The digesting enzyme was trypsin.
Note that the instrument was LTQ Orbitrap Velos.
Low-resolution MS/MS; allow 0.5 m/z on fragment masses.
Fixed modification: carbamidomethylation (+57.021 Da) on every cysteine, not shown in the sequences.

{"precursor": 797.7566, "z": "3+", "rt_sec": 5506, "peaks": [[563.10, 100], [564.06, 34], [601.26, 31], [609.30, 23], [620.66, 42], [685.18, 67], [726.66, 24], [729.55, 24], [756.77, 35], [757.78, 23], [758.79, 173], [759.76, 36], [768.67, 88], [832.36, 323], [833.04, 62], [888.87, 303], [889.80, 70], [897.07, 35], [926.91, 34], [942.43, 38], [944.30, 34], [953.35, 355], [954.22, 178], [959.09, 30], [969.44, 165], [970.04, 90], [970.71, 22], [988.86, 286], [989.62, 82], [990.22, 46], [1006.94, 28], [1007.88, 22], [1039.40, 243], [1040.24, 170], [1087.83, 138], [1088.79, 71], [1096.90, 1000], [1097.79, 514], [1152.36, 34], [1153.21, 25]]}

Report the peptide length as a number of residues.
22 amino acid residues.

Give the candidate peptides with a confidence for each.
AQDTAELFFEDVRLPASALLGK
P(correct): 0.99

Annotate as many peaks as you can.
563.10: y11++; 620.66: y12++; 685.18: y13++; 758.79: y14++; 832.36: y15++; 888.87: y16++; 953.35: y17++; 988.86: y18++; 1039.40: y19++; 1087.83: y20-H2O++; 1096.90: y20++

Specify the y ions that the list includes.
y11, y12, y13, y14, y15, y16, y17, y18, y19 and y20.

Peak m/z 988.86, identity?
The signal at m/z 988.86 is annotated y18++: the last 18 residues (AELFFEDVRLPASALLGK), charge 2+.